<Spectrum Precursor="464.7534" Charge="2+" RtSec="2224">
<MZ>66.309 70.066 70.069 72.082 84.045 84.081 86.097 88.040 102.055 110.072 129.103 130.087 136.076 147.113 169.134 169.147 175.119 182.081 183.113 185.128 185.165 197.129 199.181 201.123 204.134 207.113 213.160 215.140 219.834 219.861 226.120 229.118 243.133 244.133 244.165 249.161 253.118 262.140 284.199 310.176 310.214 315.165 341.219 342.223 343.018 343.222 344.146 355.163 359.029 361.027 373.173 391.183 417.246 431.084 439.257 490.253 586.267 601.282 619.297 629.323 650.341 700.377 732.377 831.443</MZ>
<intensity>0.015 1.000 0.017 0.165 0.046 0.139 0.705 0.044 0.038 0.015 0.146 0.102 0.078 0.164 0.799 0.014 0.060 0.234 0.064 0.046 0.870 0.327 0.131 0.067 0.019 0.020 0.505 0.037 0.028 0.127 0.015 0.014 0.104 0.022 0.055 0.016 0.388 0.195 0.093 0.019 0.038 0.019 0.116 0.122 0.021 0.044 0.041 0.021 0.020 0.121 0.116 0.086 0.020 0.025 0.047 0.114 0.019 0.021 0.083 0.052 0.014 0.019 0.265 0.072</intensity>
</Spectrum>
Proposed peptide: PVLEVEDK
Est. probability: 0.99
Modifications: none
Chemical formula: C41H69N9O15
Calculated mass: 927.4913 Da
Intensity explained: 75%
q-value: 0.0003
Protein match: Titin (sls, Q9I7U4)
Protein positions: 17563-17570
Measured neutral mass: 927.492 Da
Stretches of unproven order: none
Marked peaks:
  147.113 y1
  262.140 y2
  391.183 y3
  490.253 y4
  619.297 y5
  732.377 y6
  831.443 y7
  197.129 b2
  310.214 b3
  439.257 b4
  129.103 y1-H2O
  130.087 y1-NH3
  244.133 y2-H2O
  373.173 y3-H2O
  601.282 y5-H2O
  169.134 a2
  185.165 VL-CO internal
  201.123 EV-CO internal
  213.160 VL internal
  215.140 LE-CO internal
  229.118 EV internal
  243.133 LE internal
  344.146 VED internal
  70.066 P immonium
  72.082 V immonium
  84.045 E-H2O immonium
  84.081 K-NH3 immonium
  86.097 L/I immonium
  88.040 D immonium
  102.055 E immonium

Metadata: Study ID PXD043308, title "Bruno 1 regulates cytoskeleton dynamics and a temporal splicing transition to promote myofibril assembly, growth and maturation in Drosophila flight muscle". The sample material stems from Drosophila melanogaster. Recorded for this sample: material: flight muscle. Digestion enzyme: trypsin. Run on Q Exactive HF, fragmented with HCD.